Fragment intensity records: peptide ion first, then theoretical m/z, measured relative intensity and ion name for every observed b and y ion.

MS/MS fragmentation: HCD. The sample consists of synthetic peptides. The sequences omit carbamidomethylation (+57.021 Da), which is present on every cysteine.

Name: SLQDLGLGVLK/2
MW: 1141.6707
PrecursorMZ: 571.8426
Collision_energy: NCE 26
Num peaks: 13
147.113 682 y1
201.123 932 b2
260.197 314 y2
329.182 265 b3
416.287 334 y4
444.209 222 b4
471.785 911 y9^2
528.327 175 y10^2
557.293 221 b5
586.392 810 y6
699.476 206 y7
814.503 999 y8
942.562 924 y9

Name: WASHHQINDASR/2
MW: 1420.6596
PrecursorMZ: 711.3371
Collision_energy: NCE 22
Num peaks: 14
175.119 190 y1
333.188 470 y3
470.733 110 y8^2
482.215 341 b4
539.263 531 y9^2
562.258 160 y5
582.779 999 y10^2
618.297 168 y11^2
619.274 343 b5
675.342 251 y6
747.332 145 b6
803.401 371 y7
940.460 567 y8
1089.486 370 b9

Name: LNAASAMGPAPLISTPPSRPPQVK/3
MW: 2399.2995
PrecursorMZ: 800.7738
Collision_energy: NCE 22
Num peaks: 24
147.113 6 y1
228.134 195 b2
299.171 289 b3
370.208 150 b4
457.241 67 b5
503.296 55 y9^2
528.278 136 b6
553.819 12 y10^2
568.345 17 y5
597.336 13 y11^2
653.878 11 y12^2
659.318 109 b7
758.946 82 y14^2
842.991 570 y16^2
871.502 999 y17^2
884.429 13 b10
937.022 525 y18^2
972.540 265 y19^2
1005.584 83 y9
1016.056 450 y20^2
1051.575 184 y21^2
1087.094 112 y22^2
1106.632 12 y10
1193.664 29 y11